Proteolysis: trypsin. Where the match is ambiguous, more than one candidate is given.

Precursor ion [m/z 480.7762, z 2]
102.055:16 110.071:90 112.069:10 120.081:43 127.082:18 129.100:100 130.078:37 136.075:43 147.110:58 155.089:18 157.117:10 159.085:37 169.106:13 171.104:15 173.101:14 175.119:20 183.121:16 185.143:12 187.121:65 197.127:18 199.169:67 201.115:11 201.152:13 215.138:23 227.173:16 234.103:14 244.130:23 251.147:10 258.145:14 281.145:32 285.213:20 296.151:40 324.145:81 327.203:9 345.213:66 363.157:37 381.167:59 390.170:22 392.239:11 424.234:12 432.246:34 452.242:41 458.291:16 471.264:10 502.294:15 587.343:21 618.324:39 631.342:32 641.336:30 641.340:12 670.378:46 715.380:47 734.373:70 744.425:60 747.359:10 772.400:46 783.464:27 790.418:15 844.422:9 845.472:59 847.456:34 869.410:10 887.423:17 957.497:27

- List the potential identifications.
  ILM[Oxidation]ELPTK
Certainty: confident

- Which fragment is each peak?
  Imm-E 102.055
y1-H2O 129.100
y1 147.110
b2 227.173
y3-H2O 327.203
y3 345.213
y7^2 424.234
y4 458.291
y5 587.343
y6-CH4SO 670.378
y6 734.373
y7-CH4SO 783.464
y7 847.456
Likely interfering peptide: ADGPWGVEK, charge 2, m/z 479.74; its peaks: y4 432.246, y5 618.324, y6 715.380, y7 772.400, y8 887.423